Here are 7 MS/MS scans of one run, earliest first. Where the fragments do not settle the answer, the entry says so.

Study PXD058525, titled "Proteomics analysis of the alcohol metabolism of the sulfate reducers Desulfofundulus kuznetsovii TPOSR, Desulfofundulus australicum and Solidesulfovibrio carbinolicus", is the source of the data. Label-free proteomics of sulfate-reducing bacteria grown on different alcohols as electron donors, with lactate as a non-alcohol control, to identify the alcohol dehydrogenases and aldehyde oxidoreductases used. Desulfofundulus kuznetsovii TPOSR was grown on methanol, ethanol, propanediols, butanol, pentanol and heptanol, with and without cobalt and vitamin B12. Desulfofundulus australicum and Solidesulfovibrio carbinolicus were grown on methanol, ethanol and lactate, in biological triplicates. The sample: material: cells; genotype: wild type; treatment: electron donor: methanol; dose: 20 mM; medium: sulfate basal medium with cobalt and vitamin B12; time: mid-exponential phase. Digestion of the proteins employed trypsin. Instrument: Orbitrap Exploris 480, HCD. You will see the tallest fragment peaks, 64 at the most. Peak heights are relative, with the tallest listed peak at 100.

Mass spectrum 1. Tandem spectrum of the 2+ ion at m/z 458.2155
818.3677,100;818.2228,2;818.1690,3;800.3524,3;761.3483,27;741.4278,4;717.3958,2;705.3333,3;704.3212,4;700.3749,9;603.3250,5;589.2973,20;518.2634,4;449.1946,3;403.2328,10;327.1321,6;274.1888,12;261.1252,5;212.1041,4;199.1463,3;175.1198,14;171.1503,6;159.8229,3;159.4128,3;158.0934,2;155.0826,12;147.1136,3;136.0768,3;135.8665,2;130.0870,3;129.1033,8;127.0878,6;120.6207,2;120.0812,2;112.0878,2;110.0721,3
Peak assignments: y1 175.1198; y2 274.1888; y3 403.2328; y4 518.2634; y5 589.2973; y6 704.3212; y7 761.3483; y8 818.3677; b2 155.0826; b3 212.1041; b4 327.1321; y1-NH3 158.0934; y8-H2O 800.3524; a2 127.0878; immonium R-NH3 112.0878
Likeliest peptide: PGGDADEVR
Certainty: 0.99

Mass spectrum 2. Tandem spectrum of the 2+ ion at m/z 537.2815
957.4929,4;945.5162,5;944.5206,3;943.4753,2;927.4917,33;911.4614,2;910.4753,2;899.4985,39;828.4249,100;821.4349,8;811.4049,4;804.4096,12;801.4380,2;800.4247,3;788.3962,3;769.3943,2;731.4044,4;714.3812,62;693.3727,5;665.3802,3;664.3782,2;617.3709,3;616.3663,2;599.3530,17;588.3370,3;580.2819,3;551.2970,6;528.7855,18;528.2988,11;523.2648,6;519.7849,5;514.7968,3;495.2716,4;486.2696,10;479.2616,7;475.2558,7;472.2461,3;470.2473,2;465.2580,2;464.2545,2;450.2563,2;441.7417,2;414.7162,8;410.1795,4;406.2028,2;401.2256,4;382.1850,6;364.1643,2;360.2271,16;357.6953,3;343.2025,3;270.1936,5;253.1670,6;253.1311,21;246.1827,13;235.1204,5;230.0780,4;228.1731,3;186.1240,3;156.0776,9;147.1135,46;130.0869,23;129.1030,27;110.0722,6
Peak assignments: y1 156.0776; y2 253.1311; y5 551.2970; y6 664.3782; y7 801.4380; y7^2 401.2256; b4 410.1795; b5 523.2648; b6 580.2819; b7 693.3727; b8 821.4349; y2-H2O 235.1204; y3-NH3 364.1643; b8-NH3 804.4096; a4 382.1850; a5 495.2716; a7 665.3802; immonium H 110.0722
Likeliest peptide: TGNHLGIQPH
Certainty: 0.90

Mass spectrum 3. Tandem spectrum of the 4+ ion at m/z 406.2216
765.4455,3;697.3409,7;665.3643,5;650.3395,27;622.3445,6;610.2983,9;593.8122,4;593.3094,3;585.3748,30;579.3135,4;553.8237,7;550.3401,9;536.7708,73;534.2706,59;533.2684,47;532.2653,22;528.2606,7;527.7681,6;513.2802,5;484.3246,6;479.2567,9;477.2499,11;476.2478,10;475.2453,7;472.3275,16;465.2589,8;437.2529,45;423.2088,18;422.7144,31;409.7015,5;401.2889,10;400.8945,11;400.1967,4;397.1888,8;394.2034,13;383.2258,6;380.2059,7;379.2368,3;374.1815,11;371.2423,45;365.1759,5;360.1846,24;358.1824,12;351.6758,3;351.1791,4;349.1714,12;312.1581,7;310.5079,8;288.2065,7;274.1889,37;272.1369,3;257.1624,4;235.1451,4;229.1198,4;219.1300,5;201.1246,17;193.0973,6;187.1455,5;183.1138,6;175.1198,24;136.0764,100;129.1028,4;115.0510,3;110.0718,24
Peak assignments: y1 175.1198; y2 274.1889; y3 437.2529; y3^2 219.1300; y4 550.3401; y5 665.3643; b2 272.1369; b3 400.1967; b4 513.2802; b5 650.3395; b6^2 394.2034; b7^2 422.7144; b8^2 479.2567; b9^2 536.7708; b9^3 358.1824; b10^2 593.3094; y2-NH3 257.1624; b9-H2O^2 527.7681; b9-NH3^2 528.2606; a5 622.3445; internal LD-CO 201.1246; internal LD 229.1198; immonium H 110.0718; immonium Y 136.0764; b10^2+i 593.8122
Likeliest peptide: RDQLHHGLDLYVR
Certainty: 0.99

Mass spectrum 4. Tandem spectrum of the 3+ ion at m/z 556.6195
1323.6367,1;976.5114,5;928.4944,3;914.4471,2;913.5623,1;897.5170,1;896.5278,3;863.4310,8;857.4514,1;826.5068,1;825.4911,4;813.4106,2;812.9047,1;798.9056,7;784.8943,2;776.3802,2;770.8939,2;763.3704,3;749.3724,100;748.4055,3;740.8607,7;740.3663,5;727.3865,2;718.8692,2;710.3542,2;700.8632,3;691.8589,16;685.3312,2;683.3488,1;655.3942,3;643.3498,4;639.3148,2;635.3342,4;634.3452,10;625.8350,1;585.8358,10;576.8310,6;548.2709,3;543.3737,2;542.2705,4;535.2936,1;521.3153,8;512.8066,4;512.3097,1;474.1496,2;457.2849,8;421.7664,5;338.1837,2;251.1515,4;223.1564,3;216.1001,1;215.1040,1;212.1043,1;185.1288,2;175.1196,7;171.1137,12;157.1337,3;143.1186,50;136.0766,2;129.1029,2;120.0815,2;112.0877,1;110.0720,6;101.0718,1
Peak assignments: no ion series assigned
Likeliest peptide: not identified

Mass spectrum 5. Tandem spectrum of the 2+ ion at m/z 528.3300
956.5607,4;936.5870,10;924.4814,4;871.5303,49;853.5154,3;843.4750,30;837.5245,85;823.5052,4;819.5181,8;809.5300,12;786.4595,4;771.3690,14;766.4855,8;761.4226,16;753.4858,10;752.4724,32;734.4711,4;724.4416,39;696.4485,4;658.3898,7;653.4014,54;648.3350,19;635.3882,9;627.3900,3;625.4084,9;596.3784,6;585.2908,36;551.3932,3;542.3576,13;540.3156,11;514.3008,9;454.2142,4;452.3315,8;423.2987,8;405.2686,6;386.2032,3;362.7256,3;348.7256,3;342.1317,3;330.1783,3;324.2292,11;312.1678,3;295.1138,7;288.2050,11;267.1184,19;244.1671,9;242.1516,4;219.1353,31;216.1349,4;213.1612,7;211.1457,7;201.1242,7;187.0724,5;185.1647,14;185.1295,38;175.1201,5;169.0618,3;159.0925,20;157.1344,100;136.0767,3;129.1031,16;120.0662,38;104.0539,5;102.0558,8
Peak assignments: y1 120.0662; y2 219.1353; y5 542.3576; y9 871.5303; b2 185.1295; b3 242.1516; b5 386.2032; b6 514.3008; b8 724.4416; b8^2 362.7256; b9 837.5245; b10 936.5870; y1-H2O 102.0558; y2-H2O 201.1242; y9-H2O 853.5154; b9-H2O 819.5181; a2 157.1344; a8 696.4485; a9 809.5300; internal IV-CO 185.1647; internal PL 211.1457; internal IV 213.1612; internal SK 216.1349; internal PLI 324.2292; internal GGSK 330.1783; internal PLIV 423.2987
Likeliest peptide: ALGGSKPLIVT
Certainty: 0.99

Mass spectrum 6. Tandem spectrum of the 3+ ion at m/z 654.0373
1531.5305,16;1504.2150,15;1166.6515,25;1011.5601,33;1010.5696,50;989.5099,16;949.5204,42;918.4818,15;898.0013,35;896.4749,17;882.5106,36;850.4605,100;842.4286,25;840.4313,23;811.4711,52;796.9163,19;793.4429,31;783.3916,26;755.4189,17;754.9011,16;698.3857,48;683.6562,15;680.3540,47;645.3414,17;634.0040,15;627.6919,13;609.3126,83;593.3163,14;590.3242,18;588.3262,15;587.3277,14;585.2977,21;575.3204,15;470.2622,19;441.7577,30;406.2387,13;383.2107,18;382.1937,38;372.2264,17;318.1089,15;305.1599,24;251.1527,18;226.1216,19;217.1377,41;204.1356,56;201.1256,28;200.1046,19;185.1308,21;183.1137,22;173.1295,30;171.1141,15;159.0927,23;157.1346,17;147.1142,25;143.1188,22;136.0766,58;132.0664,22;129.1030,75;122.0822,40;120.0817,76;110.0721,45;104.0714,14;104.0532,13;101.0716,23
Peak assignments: y3 383.2107; y5 609.3126; y5^2 305.1599; y6 680.3540; y7 793.4429; y8 850.4605; y9 949.5204; b5 585.2977; b6 698.3857; b7 811.4711; b7^2 406.2387; b8 882.5106; b8^2 441.7577; b9 1010.5696; b11 1166.6515; b11-NH3^2 575.3204; immonium Q 101.0716; immonium H 110.0721
Likeliest peptide: ERVAELLAQVGLAPEHAR as its M+1 isotope
Certainty: 0.99

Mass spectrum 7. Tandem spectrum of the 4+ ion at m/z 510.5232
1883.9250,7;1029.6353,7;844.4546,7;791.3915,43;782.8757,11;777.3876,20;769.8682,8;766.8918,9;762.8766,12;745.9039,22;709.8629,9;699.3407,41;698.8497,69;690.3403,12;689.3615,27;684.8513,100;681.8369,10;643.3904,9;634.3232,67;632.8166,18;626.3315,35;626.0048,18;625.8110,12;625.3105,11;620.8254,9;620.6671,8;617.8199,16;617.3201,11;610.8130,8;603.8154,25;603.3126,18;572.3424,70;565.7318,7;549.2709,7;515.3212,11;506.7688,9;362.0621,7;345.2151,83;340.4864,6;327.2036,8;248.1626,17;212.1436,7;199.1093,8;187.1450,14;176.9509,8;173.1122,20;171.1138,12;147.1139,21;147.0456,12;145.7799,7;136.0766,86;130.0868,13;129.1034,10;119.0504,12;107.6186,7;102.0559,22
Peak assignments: y1 147.1139; y2 248.1626; y3 345.2151; y3^2 173.1122; y5 515.3212; y6 572.3424; y7 643.3904; y12^2 632.8166; y13^2 689.3615; y14^2 745.9039; b5 549.2709; y1-H2O 129.1034; y1-NH3 130.0868; y3-H2O 327.2036; immonium Y 136.0766
Likeliest peptide: YGTNILINILNEAGGLPTK with a potassium ion in place of a proton (+37.956 Da) (unlocalised)
Certainty: 0.40